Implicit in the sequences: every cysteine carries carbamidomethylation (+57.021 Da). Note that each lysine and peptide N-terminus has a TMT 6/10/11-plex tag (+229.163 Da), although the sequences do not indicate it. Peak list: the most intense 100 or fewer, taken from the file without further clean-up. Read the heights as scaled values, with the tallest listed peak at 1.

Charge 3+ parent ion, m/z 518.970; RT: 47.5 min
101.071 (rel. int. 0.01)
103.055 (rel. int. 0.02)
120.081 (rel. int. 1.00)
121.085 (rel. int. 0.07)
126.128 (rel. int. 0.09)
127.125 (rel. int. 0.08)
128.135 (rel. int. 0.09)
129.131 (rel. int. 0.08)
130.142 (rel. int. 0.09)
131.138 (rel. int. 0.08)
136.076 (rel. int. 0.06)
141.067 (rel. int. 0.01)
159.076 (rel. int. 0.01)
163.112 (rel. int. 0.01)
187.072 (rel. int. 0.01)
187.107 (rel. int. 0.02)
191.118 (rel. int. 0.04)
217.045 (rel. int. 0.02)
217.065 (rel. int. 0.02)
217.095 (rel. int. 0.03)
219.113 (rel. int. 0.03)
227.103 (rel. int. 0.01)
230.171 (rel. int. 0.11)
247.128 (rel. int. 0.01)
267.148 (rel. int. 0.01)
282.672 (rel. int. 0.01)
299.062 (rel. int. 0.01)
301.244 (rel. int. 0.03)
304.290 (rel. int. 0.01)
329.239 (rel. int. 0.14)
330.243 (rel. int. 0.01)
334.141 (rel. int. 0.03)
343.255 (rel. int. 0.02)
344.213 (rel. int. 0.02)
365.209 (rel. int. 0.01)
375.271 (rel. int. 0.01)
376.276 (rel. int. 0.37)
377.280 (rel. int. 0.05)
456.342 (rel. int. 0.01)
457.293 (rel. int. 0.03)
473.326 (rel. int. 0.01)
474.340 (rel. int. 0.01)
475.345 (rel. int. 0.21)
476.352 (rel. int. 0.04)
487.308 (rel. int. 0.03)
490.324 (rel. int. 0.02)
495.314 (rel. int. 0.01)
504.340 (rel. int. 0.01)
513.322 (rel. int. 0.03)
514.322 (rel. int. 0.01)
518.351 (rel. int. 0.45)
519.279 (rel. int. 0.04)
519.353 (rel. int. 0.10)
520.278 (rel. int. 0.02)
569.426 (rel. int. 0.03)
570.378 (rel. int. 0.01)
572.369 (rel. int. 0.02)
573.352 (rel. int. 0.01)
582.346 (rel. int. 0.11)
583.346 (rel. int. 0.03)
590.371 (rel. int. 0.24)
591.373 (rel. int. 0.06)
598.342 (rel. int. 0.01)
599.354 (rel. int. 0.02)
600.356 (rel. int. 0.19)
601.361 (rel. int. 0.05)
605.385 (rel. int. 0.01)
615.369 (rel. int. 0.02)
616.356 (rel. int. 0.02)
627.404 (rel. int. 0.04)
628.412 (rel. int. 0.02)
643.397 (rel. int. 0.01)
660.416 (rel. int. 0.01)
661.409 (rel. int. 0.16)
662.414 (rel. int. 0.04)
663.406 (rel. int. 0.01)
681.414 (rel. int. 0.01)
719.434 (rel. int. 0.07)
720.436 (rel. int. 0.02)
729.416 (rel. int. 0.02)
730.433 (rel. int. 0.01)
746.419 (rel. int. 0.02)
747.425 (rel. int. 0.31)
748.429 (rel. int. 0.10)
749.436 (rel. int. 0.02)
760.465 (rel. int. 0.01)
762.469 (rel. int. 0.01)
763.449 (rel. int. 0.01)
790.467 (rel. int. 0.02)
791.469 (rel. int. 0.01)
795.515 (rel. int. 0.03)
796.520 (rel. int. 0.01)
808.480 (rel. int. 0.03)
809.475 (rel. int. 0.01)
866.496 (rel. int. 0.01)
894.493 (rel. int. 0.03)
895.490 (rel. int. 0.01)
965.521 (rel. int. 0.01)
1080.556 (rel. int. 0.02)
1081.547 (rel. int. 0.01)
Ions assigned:
- 376.276: y1 +K
- 475.345: y2 +V
- 590.371: y3 +D
- 661.409: y4 +A
- 808.480: y5 +F
- 329.239: b1 +V
- 513.322: b3 +PS
- 600.356: b4 +S
- 747.425: b5 +F
- 894.493: b6 +F
- 965.521: b7 +A
- 1080.556: b8 +D
- 643.397: y4-H2O
- 790.467: y5-H2O
- 495.314: b3-H2O
- 582.346: b4-H2O
- 729.416: b5-H2O
- 301.244: a1
- 719.434: a5
- 866.496: a6
- 159.076: internal-AD-CO
- 187.072: internal-AD
- 191.118: internal-FA-CO
- 219.113: internal-FA
- 334.141: internal-FAD
- 120.081: imm. F
- 230.171: tag ion
- 126.128: reporter
- 127.125: reporter
- 128.135: reporter
- 129.131: reporter
- 130.142: reporter
- 131.138: reporter
- 121.085: imm. F iso1
- 330.243: b1 iso1
- 377.280: y1 iso1
- 476.352: y2 iso1
- 514.322: b3 iso1
- 583.346: b4-H2O iso1
- 591.373: y3 iso1
- 601.361: b4 iso1
- 662.414: y4 iso1
- 720.436: a5 iso1
- 748.429: b5 iso1
- 749.436: b5 iso2
- 791.469: y5-H2O iso1
- 895.490: b6 iso1
Top candidate: VPSSFFADVK (prob. 99%)
Formula: C68[13C]8H117N13[15N]2O19
Monoisotopic mass: 1553.8859 Da
Bond coverage: 8 of 9
Order not fixed by the main ion series: P2-S3

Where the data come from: Sample: Rattus norvegicus. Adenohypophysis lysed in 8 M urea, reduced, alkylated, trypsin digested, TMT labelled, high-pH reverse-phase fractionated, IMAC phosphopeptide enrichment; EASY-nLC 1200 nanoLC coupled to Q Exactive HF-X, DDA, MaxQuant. The sample: material: adenohypophysis; multiplexed conditions: negative control and GnRH (gonadorelin) treated. The protein sample was treated with trypsin for digestion. Dissociation method: HCD.